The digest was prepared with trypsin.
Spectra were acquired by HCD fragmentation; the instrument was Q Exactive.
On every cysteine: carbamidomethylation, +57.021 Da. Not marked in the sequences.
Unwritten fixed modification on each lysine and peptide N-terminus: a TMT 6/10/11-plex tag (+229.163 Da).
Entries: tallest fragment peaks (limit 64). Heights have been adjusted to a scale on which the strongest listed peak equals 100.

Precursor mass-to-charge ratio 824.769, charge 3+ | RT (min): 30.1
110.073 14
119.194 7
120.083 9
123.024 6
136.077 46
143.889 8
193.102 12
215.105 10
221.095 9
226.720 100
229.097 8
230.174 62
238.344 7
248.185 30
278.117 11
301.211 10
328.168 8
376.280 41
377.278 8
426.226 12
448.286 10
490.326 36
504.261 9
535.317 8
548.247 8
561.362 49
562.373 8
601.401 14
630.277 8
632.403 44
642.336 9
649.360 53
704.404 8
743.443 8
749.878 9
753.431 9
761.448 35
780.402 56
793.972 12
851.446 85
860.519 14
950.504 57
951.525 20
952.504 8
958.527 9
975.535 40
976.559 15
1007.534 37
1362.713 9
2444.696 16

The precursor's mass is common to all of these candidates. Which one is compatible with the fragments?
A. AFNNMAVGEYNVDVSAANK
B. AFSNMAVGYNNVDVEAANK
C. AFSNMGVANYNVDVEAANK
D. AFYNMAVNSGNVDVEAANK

It is B, AFSNMAVGYNNVDVEAANK. Totals of matched b and y ions: 6 for A, 15 for B, 13 for C and 9 for D.

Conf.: 99%
Fragment assignments:
b6: 851.446
tag ion: 230.174
b7: 950.504
b5: 780.402
b4: 649.360
y3: 561.362
immonium Y: 136.077
y4: 632.403
y1: 376.280
y7: 975.535
b8: 1007.534
y2: 490.326
y5: 761.448
y6: 860.519
GY-CO internal: 193.102
YN internal: 278.117
b1: 301.211
b2: 448.286
VD internal: 215.105
immonium F: 120.083
y7-NH3: 958.527
GY internal: 221.095
y3 iso1: 562.373
y5-H2O: 743.443
NN internal: 229.097
y1 iso1: 377.278
NNV internal: 328.168
b3: 535.317